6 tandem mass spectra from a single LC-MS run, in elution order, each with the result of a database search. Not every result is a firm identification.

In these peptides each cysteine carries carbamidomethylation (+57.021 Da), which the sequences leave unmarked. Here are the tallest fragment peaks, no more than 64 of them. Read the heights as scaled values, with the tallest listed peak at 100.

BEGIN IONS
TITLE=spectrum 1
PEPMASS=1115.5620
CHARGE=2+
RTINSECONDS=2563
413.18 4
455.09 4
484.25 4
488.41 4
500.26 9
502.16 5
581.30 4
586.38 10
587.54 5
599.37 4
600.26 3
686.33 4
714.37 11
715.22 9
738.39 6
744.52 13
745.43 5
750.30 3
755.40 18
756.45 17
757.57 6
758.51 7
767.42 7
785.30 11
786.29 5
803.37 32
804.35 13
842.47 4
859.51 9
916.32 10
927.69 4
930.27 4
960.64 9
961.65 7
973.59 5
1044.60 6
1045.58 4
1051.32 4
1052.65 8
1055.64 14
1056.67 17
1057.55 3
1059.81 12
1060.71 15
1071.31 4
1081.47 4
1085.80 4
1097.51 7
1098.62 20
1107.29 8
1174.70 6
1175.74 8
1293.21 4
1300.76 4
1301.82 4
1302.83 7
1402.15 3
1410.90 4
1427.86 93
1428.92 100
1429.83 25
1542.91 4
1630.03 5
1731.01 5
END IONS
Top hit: VADDVTSDPGVDVTTGDVALRK 90%
Modifications: none
Species: Cutibacterium granulosum
Neutral mass: 2229.109 Da
Ions assigned: b5 at 500.26; y5 at 586.38; y14++ at 714.37; y7 at 758.51; b8-H2O at 785.30; b8-H2O M+1 at 786.29; b8 at 803.37; b8 M+1 at 804.35; y8-NH3 at 842.47; y8 at 859.51; y9 at 960.64; b11 at 1056.67; b11 M+1 at 1057.55; y10 at 1059.81; y11 at 1174.70; y14-NH3 at 1410.90; y14 at 1427.86; y14 M+1 at 1428.92; y15 at 1542.91; y16 at 1630.03; y17 at 1731.01

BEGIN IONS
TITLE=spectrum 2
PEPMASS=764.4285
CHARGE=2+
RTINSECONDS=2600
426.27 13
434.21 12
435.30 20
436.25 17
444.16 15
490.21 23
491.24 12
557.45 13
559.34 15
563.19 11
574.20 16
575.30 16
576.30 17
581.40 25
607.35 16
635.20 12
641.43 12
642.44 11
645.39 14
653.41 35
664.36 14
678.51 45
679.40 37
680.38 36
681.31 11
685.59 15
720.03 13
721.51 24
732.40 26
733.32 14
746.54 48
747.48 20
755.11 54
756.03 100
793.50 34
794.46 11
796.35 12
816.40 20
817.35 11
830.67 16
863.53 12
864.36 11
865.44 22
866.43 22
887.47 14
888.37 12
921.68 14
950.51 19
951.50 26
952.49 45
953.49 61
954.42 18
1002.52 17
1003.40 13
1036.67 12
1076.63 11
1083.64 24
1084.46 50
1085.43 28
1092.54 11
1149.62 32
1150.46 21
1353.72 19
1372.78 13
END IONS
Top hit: RAGLVVAEGLAQMGR 60%; else another sequence or form 40%
Neutral mass: 1526.842 Da
Ions assigned: y7 at 732.40; y7 M+1 at 733.32; prec-H2O++ at 755.11; b8 at 796.35; b14 at 1353.72

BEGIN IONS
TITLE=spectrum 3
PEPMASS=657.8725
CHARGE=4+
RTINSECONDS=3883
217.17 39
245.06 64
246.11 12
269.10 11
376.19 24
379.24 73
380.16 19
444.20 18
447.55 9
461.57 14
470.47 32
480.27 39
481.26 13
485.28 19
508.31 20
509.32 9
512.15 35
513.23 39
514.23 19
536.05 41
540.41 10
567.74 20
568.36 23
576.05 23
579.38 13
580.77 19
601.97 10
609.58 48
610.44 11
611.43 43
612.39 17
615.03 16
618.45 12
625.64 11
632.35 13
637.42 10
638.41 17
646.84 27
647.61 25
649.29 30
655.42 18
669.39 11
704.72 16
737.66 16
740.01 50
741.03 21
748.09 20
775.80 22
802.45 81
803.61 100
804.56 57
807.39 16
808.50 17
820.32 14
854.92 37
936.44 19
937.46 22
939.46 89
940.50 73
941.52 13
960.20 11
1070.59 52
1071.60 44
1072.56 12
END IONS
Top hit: LEKVPGLALTGAWASGSGIGALVPHAR 99%
Modifications: none
Neutral mass: 2627.461 Da
Ions assigned: b9++ at 461.57; b4 at 470.47; y4 at 480.27; y4 M+1 at 481.26; b10++ at 512.15; b11++ at 540.41; b12++ at 576.05; y5 at 579.38; y13++ at 611.43; y14++ at 646.84; b14++ at 704.72; y15++ at 740.01; b15++ at 748.09; y16++ at 775.80; y8-H2O at 802.45; b8 at 808.50; y8 or b17++ at 820.32; y18++ at 854.92; b21-H2O++ at 960.20

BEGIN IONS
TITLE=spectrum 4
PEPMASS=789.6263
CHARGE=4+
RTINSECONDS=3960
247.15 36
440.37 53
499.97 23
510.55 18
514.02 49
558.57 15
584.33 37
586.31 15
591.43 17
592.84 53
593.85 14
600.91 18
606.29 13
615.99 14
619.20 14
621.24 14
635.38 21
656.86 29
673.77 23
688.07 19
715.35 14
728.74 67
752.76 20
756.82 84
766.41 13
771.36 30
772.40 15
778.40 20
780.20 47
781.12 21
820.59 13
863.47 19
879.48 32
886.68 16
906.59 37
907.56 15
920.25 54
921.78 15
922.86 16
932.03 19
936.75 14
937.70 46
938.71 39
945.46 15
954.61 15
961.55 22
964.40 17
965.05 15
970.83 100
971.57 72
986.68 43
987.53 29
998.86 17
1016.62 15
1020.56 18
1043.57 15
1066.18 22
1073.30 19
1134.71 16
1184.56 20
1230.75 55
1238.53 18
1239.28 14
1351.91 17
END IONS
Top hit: GLTTHAGQLFSAPVGEALGIESHCSCEVLD 90%
Modifications: only the fixed ones
Species: Cutibacterium granulosum
Neutral mass: 3154.476 Da
Ions assigned: y2 at 247.15; b9++ at 440.37; b10++ at 514.02; b12++ at 592.84; y5 at 635.38; b8 at 766.41; b9 at 879.48; b27+++ or y17++ at 937.70; b28+++ at 970.83; y18++ at 986.68; b21-H2O++ at 1016.62; b12 at 1184.56

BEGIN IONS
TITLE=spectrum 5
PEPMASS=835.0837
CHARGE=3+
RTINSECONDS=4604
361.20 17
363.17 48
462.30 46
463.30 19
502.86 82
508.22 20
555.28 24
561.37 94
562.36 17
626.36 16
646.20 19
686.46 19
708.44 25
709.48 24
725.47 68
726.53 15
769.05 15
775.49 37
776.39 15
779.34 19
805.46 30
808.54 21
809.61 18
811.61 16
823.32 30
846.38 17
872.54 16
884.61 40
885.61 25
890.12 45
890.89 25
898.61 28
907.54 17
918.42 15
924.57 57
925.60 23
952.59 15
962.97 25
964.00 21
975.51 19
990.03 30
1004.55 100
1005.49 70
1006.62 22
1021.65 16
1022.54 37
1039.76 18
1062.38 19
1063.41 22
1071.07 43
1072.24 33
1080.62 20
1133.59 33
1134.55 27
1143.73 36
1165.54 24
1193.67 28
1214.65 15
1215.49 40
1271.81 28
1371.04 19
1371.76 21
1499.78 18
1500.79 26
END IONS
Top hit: YSSAVGGELSELGTDLDTFVVSTR 90%
Modifications: none
Neutral mass: 2502.229 Da
Ions assigned: y3 at 363.17; y4 at 462.30; y4 M+1 at 463.30; b5 at 508.22; y5 at 561.37; y5 M+1 at 562.36; y6 at 708.44; y15-H2O++ at 811.61; b9-H2O at 846.38; b18++ at 898.61; y8-NH3 at 907.54; y8 at 924.57; y8 M+1 at 925.60; b19-H2O++ at 962.97; b20++ at 1021.65; b21++ at 1071.07; b11 at 1080.62; b12 at 1193.67

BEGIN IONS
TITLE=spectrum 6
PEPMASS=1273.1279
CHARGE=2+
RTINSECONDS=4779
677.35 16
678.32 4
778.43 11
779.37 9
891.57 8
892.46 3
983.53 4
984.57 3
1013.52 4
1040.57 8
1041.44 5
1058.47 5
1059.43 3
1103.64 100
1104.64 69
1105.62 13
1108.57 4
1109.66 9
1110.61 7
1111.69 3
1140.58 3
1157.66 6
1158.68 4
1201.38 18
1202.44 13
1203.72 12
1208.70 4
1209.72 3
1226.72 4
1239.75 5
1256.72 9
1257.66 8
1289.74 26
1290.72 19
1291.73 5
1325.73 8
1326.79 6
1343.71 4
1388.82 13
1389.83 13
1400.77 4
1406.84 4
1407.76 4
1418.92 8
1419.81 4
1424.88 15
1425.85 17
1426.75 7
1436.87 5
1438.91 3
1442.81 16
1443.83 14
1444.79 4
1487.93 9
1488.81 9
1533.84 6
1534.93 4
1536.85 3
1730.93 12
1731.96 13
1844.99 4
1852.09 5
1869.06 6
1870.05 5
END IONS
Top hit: SEQGGGWLGWVVSVPDLTPFEER 90%
Modifications: none
Species: Cutibacterium granulosum
Neutral mass: 2544.241 Da
Ions assigned: y5 at 677.35; y5 M+1 at 678.32; y6 at 778.43; y7 at 891.57; y7 M+1 at 892.46; b10-H2O at 1040.57; b10 at 1058.47; b10 M+1 at 1059.43; y9 at 1103.64; y9 M+1 at 1104.64; b11-NH3 at 1140.58; b11 at 1157.66; b11 M+1 at 1158.68; b12-NH3 at 1239.75; b12 at 1256.72; b12 M+1 at 1257.66; y11 at 1289.74; y11 M+1 at 1290.72; b13-H2O at 1325.73; b13 at 1343.71; y12 at 1388.82; y12 M+1 at 1389.83; b14-H2O at 1424.88; b14-NH3 at 1425.85; b14-NH3 M+1 at 1426.75; b14 at 1442.81; b14 M+1 at 1443.83; y13 at 1487.93; y13 M+1 at 1488.81; y15 at 1730.93; y15 M+1 at 1731.96; b18-NH3 at 1852.09; b18 at 1869.06; b18 M+1 at 1870.05

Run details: Taxonomy: Cutibacterium granulosum DSM 20700. The protease here was trypsin. Instrument: Orbitrap Fusion Lumos, CID. Fragment masses are of low resolution, good to about 0.5 m/z.